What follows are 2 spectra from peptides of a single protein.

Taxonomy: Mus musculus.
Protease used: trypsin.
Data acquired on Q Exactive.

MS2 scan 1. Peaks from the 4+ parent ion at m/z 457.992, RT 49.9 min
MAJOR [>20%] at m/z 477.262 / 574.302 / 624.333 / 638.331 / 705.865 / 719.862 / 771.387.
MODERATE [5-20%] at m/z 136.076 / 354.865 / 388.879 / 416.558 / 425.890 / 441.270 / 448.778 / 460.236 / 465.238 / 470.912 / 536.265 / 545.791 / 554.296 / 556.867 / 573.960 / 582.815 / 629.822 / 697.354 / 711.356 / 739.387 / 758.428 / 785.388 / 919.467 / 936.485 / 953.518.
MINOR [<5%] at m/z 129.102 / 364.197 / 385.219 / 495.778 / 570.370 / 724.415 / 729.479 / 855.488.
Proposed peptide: IRDSLRPDHGQYMIK (confidence 99%)
Peak annotations:
ion	m/z
b11++	638.331
b8++	477.262
b12++	719.862
b10++	574.302
y13-H2O++	771.387
b11+++	425.890
b8	953.518
b9++	545.791
y6	739.387
b13++	785.388
b11-NH3++	629.822
b12-NH3++	711.356
immonium Y	136.076
b8-NH3	936.485
y4	554.296
b9+++	364.197
b6-NH3	724.415
y1-H2O	129.102
b3	385.219

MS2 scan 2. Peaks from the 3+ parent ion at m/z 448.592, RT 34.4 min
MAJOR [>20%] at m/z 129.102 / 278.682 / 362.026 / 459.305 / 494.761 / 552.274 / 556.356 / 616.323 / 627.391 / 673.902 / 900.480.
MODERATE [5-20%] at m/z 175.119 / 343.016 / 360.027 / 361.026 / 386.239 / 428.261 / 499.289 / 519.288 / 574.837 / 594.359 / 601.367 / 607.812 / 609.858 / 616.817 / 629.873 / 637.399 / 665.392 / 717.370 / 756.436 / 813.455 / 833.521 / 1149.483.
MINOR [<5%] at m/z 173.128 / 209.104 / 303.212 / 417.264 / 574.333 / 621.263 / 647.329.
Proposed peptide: TKLTSGEAPGVRK (confidence 99%)
Peak annotations:
ion	m/z
y5	556.356
y9	900.480
y1-H2O	129.102
y4	459.305
y6	627.391
y5++	278.682
b7	717.370
y8	813.455
y7	756.436
y2	303.212

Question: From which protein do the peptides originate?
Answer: Titin (Ttn, A2ASS6).